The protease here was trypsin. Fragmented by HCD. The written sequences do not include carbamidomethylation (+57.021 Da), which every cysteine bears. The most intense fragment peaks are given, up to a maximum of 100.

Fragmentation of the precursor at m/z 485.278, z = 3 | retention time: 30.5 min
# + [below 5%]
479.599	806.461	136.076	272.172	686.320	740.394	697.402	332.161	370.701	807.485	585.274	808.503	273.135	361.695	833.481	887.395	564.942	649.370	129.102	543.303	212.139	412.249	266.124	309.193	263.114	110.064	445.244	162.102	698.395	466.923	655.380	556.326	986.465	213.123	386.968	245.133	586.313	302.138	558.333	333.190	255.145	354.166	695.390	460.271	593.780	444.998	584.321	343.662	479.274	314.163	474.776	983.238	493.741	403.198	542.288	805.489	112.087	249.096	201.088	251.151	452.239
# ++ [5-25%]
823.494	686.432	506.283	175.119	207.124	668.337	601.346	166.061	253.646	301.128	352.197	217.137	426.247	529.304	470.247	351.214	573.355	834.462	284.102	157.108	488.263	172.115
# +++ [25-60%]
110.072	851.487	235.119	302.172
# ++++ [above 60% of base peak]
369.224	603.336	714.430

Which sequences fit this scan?
RPYALLHPHPPR
Chance of being right: 99%

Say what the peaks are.
110.072 imm H, 112.087 imm R-17, 136.076 imm Y, 157.108 y(1)-18, 175.119 y(1), 207.124 int HP-28, 235.119 int HP, 245.133 y(4)-17(2+), 251.151 int LH, 253.646 y(4)(2+), 255.145 y(2)-17, 272.172 y(2), 302.172 y(5)(2+), 332.161 int PYA, 351.214 y(3)-18, 352.197 y(3)-17, 369.224 y(3), 370.701 y(6)(2+), 426.247 b(7)(2+), 445.244 int PYAL, 470.247 b(4)-18, 474.776 b(8)(2+), 479.274 precursor-18(3+), 479.599 precursor-17(3+), 488.263 b(4), 506.283 y(4), 543.303 b(9)(2+), 584.321 b(5)-17, 586.313 y(5)-17, 601.346 b(5), 603.336 y(5), 686.432 a(6), 695.390 int PYALLH, 697.402 b(6)-17, 714.430 b(6), 740.394 y(6), 823.494 a(7), 833.481 b(7)-18, 834.462 b(7)-17, 851.487 b(7)

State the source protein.
Forkhead box protein D4-like 1 (FOXD4L1, Q9NU39), residues 257 to 268; number of other genes with the same peptide: 1.

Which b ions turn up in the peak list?
b4, b5, b6, b7, b8 and b9.

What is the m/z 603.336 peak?
m/z: 603.336 | Ion: y(5) | Description: the last 5 residues (PHPPR), charge 1+